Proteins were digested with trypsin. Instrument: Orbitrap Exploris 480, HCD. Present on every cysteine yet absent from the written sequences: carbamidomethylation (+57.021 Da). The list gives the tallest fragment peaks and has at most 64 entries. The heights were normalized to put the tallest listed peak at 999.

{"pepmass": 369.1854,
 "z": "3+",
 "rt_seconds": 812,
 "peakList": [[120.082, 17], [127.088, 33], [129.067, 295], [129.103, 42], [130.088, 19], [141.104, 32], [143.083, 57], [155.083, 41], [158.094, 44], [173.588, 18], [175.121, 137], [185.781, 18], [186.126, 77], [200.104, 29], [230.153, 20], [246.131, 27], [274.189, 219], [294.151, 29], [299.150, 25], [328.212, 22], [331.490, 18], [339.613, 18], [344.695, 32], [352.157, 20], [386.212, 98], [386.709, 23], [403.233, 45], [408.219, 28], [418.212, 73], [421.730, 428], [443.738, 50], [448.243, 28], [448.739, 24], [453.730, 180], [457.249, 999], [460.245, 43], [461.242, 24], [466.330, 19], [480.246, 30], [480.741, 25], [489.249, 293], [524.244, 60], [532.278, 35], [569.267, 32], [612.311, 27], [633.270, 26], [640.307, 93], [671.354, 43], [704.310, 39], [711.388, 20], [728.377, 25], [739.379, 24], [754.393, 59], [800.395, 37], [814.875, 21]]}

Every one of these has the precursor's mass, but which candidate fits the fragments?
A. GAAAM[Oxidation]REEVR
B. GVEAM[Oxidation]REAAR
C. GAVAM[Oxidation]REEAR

Choice A (GAAAM[Oxidation]REEVR). Matching the b and y ions to the spectrum gives 10 for A, 1 for B and 3 for C.

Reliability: 0.99
Annotated peaks:
ion	m/z
b2+	129.067
y1-NH3+	158.094
y1+	175.121
b3+	200.104
y2+	274.189
y5++	344.695
y6-CH4SO++	386.212
y3+	403.233
y6++	418.212
y7-CH4SO++	421.730
y7++	453.730
y8-CH4SO++	457.249
y8-H2O++	480.246
y8-NH3++	480.741
y8++	489.249
y4+	532.278
y5-NH3+	671.354